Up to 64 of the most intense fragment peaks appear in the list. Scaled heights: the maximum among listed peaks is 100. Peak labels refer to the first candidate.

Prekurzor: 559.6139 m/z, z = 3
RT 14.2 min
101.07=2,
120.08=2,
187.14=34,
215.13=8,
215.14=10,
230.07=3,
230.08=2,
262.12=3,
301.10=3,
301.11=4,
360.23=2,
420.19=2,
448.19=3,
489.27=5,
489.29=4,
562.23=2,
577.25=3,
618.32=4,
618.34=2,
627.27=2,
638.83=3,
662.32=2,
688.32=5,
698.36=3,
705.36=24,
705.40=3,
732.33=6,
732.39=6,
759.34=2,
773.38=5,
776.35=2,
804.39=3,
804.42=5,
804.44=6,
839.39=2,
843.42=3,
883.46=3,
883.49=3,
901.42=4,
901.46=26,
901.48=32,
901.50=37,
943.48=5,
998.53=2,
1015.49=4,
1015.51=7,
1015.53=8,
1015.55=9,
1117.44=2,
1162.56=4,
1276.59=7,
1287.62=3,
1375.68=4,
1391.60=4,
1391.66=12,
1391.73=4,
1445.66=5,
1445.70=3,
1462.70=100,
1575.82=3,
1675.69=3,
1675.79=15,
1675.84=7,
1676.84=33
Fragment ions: 187.14 -> a2 | 215.14 -> b2 | 230.08 -> internal-DN | 262.12 -> internal-NF | 301.11 -> internal-ADN | 360.23 -> y3 | 448.19 -> internal-ADNF | 489.27 -> y4 | 618.32 -> y5 | 638.83 -> y11 2+ | 662.32 -> b6 | 688.32 -> y6-NH3 | 698.36 -> internal-PVSEER | 705.36 -> y6 | 759.34 -> b7-NH3 | 776.35 -> b7 | 804.42 -> y7 | 883.46 -> y8-H2O | 901.48 -> y8 | 1015.53 -> y9 | 1391.66 -> y12 | 1445.66 -> y13-NH3 | 1462.70 -> y13 | 1575.82 -> y14 | 1676.84 -> p
Candidates:
- TLADNFNPVSEERGK (almost certain)
Formula: C71H113N21O26
Intensity explained: 58%
Cleavages seen: 11 of 14
Source protein: Cation-dependent mannose-6-phosphate receptor (M6PR, P20645)
Protein positions: 149-163
Organism: Homo sapiens
Residues the ladder does not order: N5-F6, R13-K15

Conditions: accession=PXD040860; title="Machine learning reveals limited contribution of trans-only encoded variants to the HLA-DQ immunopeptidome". Taxonomy: Homo sapiens. Sample details: run type: fraction series; strain: IHW09031; material: HLA-homozygous B lymphoblastoid cells; medium: RPMI with 15% fetal bovine serum and sodium pyruvate; extract: HLA-DQ-bound peptides (SPVL3 antibody affinity eluate); fraction: RP-HPLC fraction 19. No protease was added before measurement. Acquisition was done on TripleTOF 5600.